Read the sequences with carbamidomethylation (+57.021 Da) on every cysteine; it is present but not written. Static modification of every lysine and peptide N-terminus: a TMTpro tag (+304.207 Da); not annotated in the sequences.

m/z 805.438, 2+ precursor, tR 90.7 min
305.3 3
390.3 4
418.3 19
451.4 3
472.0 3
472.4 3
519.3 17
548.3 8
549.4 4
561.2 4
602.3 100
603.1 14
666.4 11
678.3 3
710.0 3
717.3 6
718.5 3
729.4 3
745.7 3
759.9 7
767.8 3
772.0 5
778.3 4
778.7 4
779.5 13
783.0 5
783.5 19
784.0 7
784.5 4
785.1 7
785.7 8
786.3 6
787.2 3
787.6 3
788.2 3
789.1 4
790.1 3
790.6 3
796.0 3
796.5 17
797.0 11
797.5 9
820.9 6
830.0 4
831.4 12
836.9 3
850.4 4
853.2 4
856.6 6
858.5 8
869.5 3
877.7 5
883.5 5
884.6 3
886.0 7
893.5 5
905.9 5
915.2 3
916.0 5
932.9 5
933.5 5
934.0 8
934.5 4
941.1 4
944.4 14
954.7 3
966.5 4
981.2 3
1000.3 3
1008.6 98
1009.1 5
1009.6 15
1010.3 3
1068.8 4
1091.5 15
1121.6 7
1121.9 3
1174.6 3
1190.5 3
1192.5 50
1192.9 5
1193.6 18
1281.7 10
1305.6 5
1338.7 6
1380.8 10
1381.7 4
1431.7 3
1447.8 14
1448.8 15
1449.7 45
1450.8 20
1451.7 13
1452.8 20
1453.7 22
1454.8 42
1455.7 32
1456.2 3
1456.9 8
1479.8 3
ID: LTFINDLCGPR
Confidence: 99%
Mods: only the fixed ones | Molecular formula: C65[13C]7H117N17[15N]2O20S | Calculated monoisotopic mass: 1608.8619 Da | Order taken from the database: P10-R11
Fragment annotation: 602.3 = y5, 1008.6 = b6, 1192.5 = y10, 418.3 = b1, 519.3 = b2, 796.5 = precursor-H2O(2+), 1091.5 = y9, 944.4 = y8, 779.5 = b4, 831.4 = y7, 666.4 = b3, 1281.7 = b8, 1121.6 = b7, 1338.7 = b9, 717.3 = y6, 893.5 = b5, 390.3 = a1, 1174.6 = y10-H2O

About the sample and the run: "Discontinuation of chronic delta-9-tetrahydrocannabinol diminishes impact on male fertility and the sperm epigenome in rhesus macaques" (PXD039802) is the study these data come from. Species: Macaca mulatta. Recorded for this sample: run type: fraction series; material: seminal fluid; mixed conditions: pre-THC, moderate THC, heavy THC and post-discontinuation samples plus pooled reference. Digestion was done with trypsin. Recorded on Orbitrap Fusion. Fragment tolerance: 0.5 m/z.